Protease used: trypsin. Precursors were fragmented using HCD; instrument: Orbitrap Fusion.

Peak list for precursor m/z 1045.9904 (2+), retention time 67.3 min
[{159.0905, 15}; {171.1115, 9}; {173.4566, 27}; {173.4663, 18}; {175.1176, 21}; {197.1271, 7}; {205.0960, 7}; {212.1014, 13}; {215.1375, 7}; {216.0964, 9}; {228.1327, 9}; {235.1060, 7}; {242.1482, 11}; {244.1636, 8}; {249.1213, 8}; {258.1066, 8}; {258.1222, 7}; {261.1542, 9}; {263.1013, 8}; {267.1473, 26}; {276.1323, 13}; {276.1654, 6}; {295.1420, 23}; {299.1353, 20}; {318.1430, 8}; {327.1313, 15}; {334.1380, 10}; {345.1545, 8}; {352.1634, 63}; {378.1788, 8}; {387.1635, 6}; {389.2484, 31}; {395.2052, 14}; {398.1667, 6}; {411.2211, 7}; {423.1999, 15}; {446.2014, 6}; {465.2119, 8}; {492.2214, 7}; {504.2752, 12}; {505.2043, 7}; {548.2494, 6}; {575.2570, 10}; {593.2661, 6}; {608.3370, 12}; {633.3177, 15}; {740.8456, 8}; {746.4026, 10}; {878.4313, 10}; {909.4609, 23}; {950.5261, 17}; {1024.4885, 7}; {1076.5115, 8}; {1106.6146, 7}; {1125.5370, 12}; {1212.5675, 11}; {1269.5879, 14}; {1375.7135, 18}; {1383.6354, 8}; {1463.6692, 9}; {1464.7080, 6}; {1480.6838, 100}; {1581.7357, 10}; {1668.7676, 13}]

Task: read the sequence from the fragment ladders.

At charge 2+, a precursor m/z of 1045.9904 gives a neutral mass of 2089.966 Da.

In the y series, reading runs from the C-terminus and begins at water plus a proton (19.018):
y1 175.1176: +156.0998 = R
y2 276.1654: +101.0478 = T
y3 389.2484: +113.0830 = L/I
y4 504.2752: +115.0268 = D
y5 633.3177: +129.0425 = E
y6 746.4026: +113.0849 = L/I
y7 909.4609: +163.0583 = Y
y8 1024.4885: +115.0276 = D
y9 1125.5370: +101.0485 = T
y10 1212.5675: +87.0305 = S
y11 1269.5879: +57.0204 = G
y12 1383.6354: +114.0475 = N
y13 1480.6838: +97.0484 = P
y14 1581.7357: +101.0519 = T
y15 1668.7676: +87.0319 = S
End of the y ladder to MH+: 422.21 = a gap that this step does not resolve

Series: b; read from: N-terminus; start: a proton (1.007):
b2 295.1420: +294.1347 = possibly F + F
b3 352.1634: +57.0214 = G
b4 423.1999: +71.0365 = A

These singly charged ions give only part of the sequence: [294.1347]GASTPNGSTDYLEDLTR. I and L are not distinguished.

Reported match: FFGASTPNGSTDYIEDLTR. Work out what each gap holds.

FF accounts for the 294.1347 gap (calc. 294.137).
Peptide mass: 2089.959 Da (calculated).

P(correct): 99%
Identified fragments: 1480.6838 is y13 | 352.1634 is b3 | 389.2484 is y3 | 267.1473 is a2 | 295.1420 is b2 | 909.4609 is y7 | 175.1176 is y1 | 423.1999 is b4 | 633.3177 is y5 | 1269.5879 is y11 | 395.2052 is a4 | 212.1014 is int. PN | 1668.7676 is y15 | 276.1323 is int. FGA | 504.2752 is y4 | 1125.5370 is y9 | 1212.5675 is y10 | 1581.7357 is y14 | 746.4026 is y6 | 216.0964 is int. GAS | 1463.6692 is y13-17 | 740.8456 is y13^2 | 1383.6354 is y12 | 492.2214 is b5-18 | 1024.4885 is y8 | 205.0960 is int. FG | 197.1271 is int. LT-18 | 215.1375 is int. LT | 593.2661 is b6-18 | 276.1654 is y2